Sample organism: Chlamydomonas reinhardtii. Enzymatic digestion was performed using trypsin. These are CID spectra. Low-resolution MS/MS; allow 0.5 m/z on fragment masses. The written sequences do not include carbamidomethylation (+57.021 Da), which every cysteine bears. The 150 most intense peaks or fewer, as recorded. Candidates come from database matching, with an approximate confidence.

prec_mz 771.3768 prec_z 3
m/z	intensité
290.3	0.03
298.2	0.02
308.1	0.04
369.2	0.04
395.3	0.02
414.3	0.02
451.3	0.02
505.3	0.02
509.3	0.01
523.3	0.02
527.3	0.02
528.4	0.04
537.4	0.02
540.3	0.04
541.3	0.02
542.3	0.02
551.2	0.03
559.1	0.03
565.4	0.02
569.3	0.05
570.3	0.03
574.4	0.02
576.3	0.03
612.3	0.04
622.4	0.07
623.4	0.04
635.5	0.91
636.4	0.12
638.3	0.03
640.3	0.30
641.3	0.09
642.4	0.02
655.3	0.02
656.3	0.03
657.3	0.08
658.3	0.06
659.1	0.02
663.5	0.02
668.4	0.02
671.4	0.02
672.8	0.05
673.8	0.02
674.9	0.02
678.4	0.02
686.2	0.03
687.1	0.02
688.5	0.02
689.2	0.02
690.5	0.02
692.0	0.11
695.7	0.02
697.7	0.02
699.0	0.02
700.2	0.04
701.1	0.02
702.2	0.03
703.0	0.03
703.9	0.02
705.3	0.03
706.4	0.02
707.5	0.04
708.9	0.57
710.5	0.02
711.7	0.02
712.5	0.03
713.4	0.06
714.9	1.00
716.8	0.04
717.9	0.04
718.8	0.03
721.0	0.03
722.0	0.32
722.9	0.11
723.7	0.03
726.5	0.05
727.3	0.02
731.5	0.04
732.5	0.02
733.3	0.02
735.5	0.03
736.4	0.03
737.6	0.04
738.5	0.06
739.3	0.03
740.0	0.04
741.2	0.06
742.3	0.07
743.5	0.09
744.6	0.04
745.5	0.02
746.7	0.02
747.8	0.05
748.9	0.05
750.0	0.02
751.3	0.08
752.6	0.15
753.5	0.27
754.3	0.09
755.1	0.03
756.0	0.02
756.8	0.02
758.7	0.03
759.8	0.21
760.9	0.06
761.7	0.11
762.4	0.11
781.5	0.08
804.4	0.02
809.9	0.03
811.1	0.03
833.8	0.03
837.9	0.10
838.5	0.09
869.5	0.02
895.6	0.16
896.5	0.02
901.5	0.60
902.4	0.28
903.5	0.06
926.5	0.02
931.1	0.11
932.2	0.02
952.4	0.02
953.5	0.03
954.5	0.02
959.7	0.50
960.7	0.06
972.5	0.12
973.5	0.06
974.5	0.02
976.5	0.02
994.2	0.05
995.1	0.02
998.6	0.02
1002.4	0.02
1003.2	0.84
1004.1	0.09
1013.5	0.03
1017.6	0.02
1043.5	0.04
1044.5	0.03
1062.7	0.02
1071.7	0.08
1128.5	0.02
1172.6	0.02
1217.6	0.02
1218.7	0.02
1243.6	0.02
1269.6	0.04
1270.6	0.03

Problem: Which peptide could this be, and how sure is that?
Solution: AVHSGADLSASASAAGNRIPGSCR (near certain)

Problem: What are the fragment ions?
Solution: 714.9 -> y22 3+; 1003.2 -> y21 2+; 959.7 -> y20 2+ or y8; 895.6 -> y18 2+; 931.1 -> y19 2+; 837.9 -> y17 2+; 1071.7 -> y22 2+; 751.3 -> b8; 308.1 -> b3; 638.3 -> b7; 576.3 -> y5; 395.3 -> b4

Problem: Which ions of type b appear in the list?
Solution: b3, b4, b7 and b8.

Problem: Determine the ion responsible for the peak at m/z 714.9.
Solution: The peak at m/z 714.9 comes from y22 3+, that is, the last 22 residues (HSGADLSASASAAGNRIPGSCR), charge 3+.